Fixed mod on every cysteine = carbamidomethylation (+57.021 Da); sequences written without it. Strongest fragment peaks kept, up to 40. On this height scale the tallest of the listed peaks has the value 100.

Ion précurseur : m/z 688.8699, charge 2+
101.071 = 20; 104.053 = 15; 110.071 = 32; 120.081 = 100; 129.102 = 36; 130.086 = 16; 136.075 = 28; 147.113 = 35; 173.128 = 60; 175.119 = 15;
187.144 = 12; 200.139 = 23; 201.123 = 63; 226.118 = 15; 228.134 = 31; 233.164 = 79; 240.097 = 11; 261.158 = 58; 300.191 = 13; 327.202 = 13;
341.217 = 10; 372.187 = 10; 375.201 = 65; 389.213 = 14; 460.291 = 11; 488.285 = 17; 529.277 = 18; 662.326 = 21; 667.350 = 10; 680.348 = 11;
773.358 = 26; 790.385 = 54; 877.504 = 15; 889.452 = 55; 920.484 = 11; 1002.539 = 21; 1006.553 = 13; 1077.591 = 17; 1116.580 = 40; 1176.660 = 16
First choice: FLNLVQCIQNK [near certain, 99%]
Mods: only the fixed ones
Molecular formula: C61H101N17O17S
Precursor mass error: -2.1 ppm
Bond coverage: 8 of 10
Measured neutral mass: 1375.725 Da
Order not fixed by the main ion series: F1-L2, C7-I8
Labelled peaks:
101.071 = 20 imm(Q); 104.053 = 15 n/a; 110.071 = 32 n/a; 120.081 = 100 imm(F); 129.102 = 36 y1-H2O; 130.086 = 16 y1-NH3; 136.075 = 28 n/a; 147.113 = 35 y1; 173.128 = 60 n/a; 175.119 = 15 n/a;
187.144 = 12 n/a; 200.139 = 23 internal LN-CO; 201.123 = 63 n/a; 226.118 = 15 n/a; 228.134 = 31 internal LN; 233.164 = 79 a2; 240.097 = 11 n/a; 261.158 = 58 b2; 300.191 = 13 n/a; 327.202 = 13 internal NLV;
341.217 = 10 internal LNL; 372.187 = 10 y3-NH3; 375.201 = 65 b3; 389.213 = 14 y3; 460.291 = 11 a4; 488.285 = 17 b4; 529.277 = 18 n/a; 662.326 = 21 y5; 667.350 = 10 n/a; 680.348 = 11 n/a;
773.358 = 26 y6-NH3; 790.385 = 54 y6; 877.504 = 15 n/a; 889.452 = 55 y7; 920.484 = 11 n/a; 1002.539 = 21 y8; 1006.553 = 13 n/a; 1077.591 = 17 n/a; 1116.580 = 40 b9; 1176.660 = 16 n/a
Further peaks fit a co-eluting peptide: TVVAEYAIALAQK/2 at m/z 688.89, with b2 201.123, b3 300.191, y9 1006.553, y10 1077.591, y11 1176.660

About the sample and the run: The sample comes from Homo sapiens. Sample details: material: primary fallopian tube epithelial cells. The fragments were produced by HCD.